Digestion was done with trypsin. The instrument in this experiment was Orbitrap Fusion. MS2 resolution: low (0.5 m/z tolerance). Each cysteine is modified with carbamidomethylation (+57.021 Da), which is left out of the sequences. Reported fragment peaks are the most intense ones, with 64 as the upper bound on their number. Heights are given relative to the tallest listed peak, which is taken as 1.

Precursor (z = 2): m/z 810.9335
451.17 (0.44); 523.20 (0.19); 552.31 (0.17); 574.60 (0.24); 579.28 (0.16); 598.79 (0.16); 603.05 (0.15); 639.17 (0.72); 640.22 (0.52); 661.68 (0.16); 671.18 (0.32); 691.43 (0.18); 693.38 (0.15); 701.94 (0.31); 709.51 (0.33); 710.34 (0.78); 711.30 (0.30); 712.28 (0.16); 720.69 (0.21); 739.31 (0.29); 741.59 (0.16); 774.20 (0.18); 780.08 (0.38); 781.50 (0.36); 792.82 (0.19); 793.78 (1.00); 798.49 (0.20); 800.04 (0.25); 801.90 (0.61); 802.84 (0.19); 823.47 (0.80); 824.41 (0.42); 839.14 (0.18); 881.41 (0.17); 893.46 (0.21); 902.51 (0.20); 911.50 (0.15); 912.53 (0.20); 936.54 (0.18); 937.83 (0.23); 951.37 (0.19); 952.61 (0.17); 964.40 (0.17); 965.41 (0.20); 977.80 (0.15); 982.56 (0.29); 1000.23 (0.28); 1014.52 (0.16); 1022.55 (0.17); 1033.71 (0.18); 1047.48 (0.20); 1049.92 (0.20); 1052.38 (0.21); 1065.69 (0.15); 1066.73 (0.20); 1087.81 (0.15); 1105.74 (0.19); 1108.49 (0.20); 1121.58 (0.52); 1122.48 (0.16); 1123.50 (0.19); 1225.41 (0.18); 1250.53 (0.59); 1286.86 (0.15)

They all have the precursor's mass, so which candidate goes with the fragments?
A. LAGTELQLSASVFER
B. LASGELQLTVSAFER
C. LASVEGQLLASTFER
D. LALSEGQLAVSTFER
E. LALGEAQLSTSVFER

(C)
The b and y ion matches total 2 for A, 1 for B, 11 for C, 4 for D and 2 for E.

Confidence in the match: 99%
Explained peaks: 451.17 -> y3 | 552.31 -> y4 | 639.17 -> y5 | 710.34 -> y6 | 711.30 -> y6+i | 798.49 -> b8 | 801.90 -> parent-18(2+) | 823.47 -> y7 | 824.41 -> y7+i | 893.46 -> b9-18 | 911.50 -> b9 | 936.54 -> y8 | 982.56 -> b10 | 1121.58 -> y10 | 1122.48 -> y10+i | 1250.53 -> y11